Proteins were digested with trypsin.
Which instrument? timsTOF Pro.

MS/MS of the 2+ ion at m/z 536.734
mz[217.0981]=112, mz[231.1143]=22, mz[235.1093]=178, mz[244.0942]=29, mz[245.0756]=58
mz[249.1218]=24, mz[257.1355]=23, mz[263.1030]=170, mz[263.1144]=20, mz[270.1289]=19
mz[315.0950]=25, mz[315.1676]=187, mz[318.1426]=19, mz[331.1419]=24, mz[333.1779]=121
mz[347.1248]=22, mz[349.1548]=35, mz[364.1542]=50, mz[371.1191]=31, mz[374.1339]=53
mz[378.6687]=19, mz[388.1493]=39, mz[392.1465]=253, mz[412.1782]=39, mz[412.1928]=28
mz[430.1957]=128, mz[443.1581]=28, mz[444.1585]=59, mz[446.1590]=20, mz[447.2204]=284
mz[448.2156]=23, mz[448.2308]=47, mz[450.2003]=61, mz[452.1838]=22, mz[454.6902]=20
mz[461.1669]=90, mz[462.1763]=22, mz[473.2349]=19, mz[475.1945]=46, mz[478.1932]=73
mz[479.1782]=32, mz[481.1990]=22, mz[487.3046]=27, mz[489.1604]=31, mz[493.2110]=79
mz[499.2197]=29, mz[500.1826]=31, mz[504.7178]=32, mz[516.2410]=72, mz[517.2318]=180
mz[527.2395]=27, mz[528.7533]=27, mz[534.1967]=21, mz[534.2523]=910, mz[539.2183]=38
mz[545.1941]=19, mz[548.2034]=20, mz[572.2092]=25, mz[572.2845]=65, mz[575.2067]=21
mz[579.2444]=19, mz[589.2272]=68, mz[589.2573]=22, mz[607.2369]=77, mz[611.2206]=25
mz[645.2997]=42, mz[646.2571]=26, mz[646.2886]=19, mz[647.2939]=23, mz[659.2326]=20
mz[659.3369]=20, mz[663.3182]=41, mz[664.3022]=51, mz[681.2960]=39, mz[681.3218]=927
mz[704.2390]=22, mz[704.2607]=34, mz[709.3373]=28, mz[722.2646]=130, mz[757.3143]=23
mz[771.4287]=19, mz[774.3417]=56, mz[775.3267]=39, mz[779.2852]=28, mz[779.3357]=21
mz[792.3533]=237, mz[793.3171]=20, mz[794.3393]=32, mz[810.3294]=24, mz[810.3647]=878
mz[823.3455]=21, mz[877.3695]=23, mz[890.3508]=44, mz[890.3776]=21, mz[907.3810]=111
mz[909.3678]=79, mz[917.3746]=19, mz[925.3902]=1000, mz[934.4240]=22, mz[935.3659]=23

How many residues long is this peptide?
The peptide has 9 residues.

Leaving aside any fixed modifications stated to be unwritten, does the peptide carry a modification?
No modifications to list.

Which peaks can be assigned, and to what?
y3 at 333.1779 | y4 at 447.2204 | y5 at 534.2523 | y6 at 681.3218 | y7 at 810.3647 | y8 at 925.3902 | b2 at 263.1030 | b3 at 392.1465 | b4 at 539.2183 | y3-H2O at 315.1676 | y4-NH3 at 430.1957 | y5-H2O at 516.2410 | y5-NH3 at 517.2318 | y7-H2O at 792.3533 | y8-H2O at 907.3810 | y8-NH3++ at 454.6902 | b3-H2O at 374.1339 | a2 at 235.1093 | a3 at 364.1542 | int. NE at 244.0942 | int. DE at 245.0756 | int. SNEG at 388.1493 | int. EFSN at 478.1932 | int. DEFS at 479.1782

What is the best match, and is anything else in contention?
FDEFSNEGK
ID confidence: 0.99

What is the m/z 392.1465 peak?
It is b3 at m/z 392.1465: the first 3 residues (FDE), charge 1+.

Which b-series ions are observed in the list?
b2, b3 and b4.

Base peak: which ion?
For m/z 925.3902, the assignment is y8: the last 8 residues (DEFSNEGK), charge 1+.